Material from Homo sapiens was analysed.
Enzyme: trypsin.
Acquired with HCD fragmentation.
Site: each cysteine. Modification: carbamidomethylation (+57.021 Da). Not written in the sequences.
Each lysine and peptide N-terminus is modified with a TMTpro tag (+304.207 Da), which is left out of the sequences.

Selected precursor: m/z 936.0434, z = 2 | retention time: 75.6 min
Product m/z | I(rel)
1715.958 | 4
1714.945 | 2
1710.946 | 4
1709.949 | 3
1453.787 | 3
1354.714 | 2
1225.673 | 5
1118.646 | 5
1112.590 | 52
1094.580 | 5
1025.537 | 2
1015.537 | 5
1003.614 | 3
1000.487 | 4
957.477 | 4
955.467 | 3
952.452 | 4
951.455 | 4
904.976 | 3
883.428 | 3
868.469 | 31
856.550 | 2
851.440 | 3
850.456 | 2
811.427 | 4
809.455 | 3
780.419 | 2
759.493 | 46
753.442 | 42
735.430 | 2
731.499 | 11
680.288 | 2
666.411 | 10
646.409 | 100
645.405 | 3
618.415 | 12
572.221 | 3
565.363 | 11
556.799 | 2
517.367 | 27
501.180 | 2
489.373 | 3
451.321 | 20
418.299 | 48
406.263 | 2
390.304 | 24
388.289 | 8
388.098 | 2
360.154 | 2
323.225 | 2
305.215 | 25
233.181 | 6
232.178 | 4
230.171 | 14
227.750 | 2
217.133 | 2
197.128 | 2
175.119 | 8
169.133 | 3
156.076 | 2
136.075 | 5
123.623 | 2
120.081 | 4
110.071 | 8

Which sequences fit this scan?
IVEIPFN(deam)STNK
ID confidence: very high

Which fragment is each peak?
120.08 → imm(F)
305.22 → intact tag
360.15 → int(PFN(deam))
390.30 → a1
418.30 → b1
451.32 → y1
489.37 → a2
517.37 → b2
556.80 → y7^2
565.36 → y2
618.42 → a3
646.41 → b3
666.41 → y3
731.50 → a4
735.43 → y4-18
753.44 → y4
759.49 → b4
850.46 → y5-18
851.44 → y5-17
856.55 → b5
868.47 → y5
1003.61 → b6
1015.54 → y6
1094.58 → y7-18
1112.59 → y7
1118.65 → b7
1225.67 → y8
1354.71 → y9
1453.79 → y10

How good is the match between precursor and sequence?
theoretical_mz=936.0421; error=+1.4 ppm.

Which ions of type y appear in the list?
y1, y2, y3, y4, y5, y6, y7, y8, y9 and y10.

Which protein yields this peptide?
Sodium/potassium-transporting ATPase subunit alpha-1 (ATP1A1, P05023), residues 477 to 487.